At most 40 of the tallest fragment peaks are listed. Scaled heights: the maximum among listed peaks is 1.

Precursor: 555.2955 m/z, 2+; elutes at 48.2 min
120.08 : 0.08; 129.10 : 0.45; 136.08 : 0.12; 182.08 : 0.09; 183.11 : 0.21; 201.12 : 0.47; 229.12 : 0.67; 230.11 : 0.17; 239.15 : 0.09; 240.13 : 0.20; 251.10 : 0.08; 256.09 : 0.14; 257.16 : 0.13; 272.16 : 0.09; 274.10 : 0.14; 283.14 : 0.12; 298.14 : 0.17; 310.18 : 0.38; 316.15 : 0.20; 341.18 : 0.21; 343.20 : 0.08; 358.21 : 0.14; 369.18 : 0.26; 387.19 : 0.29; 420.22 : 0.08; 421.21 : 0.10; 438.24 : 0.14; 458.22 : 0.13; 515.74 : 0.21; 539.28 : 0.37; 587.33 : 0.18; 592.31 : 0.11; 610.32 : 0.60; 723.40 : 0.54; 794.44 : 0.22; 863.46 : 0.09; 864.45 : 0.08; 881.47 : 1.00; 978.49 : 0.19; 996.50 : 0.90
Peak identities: 136.08 is immonium Y; 182.08 is y1; 201.12 is a2; 229.12 is b2; 230.11 is int TQ; 256.09 is int DSA-H2O; 257.16 is int QK; 272.16 is int SAL; 274.10 is int DSA; 298.14 is b3-H2O; 310.18 is y2; 316.15 is b3; 343.20 is int SALA; 358.21 is int TQK; 369.18 is b4-H2O; 387.19 is b4; 420.22 is y3-H2O; 421.21 is y3-NH3; 438.24 is y3; 539.28 is y4; 592.31 is y5-H2O; 610.32 is y5; 723.40 is y6; 794.44 is y7; 863.46 is y8-H2O; 864.45 is y8-NH3; 881.47 is y8; 978.49 is y9-H2O; 996.50 is y9
Best candidate: IDSALATQKY (confidence 0.99)
Modifications: none; Formula: C49H80N12O17; Theoretical neutral mass: 1108.5764 Da; Protein's organism: Homo sapiens; Order taken from the database: none

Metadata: Organism(s): Homo sapiens. Sample details: extract: HLA-I bound peptides (immunoprecipitation). No protease step here; the peptides were measured undigested. Run on Orbitrap Fusion Lumos, fragmented with HCD.